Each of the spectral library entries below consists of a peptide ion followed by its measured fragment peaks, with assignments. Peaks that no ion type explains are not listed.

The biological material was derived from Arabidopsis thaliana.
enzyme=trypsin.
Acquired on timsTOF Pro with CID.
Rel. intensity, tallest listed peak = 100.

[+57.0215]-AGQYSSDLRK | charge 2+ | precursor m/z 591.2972
314.151[13%] "b3"
416.303[18%] "y3"
426.212[2%] "y7-NH3++"
477.217[7%] "b4"
489.769[5%] "y8-H2O++"
490.256[21%] "y8-NH3++"
518.761[2%] "y9-NH3++"
527.280[13%] "y9++"
582.294[5%] "p-H2O++"
618.357[8%] "y5"
687.398[4%] "y6-H2O"
705.396[32%] "y6"
850.458[3%] "y7-H2O"
851.436[5%] "y7-NH3"
868.458[28%] "y7"
996.530[9%] "y8"
1036.510[2%] "y9-NH3"
1053.547[15%] "y9"
1181.607[100%] "p"
Posterior probability: 90%

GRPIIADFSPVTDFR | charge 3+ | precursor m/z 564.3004
284.166[8%] "int(SPV)"
322.191[28%] "y2"
367.689[21%] "y6++"
413.210[11%] "int(PVTD)"
470.263[15%] "b9-H2O++"
479.264[11%] "b9++"
537.360[21%] "b5"
538.256[36%] "y4"
558.299[35%] "p-H2O+++"
723.422[91%] "b7"
734.385[100%] "y6"
739.401[18%] "y13++"
821.438[8%] "y7"
870.498[11%] "b8"
939.519[23%] "b9-H2O"
957.524[18%] "b9"
Posterior probability: 99%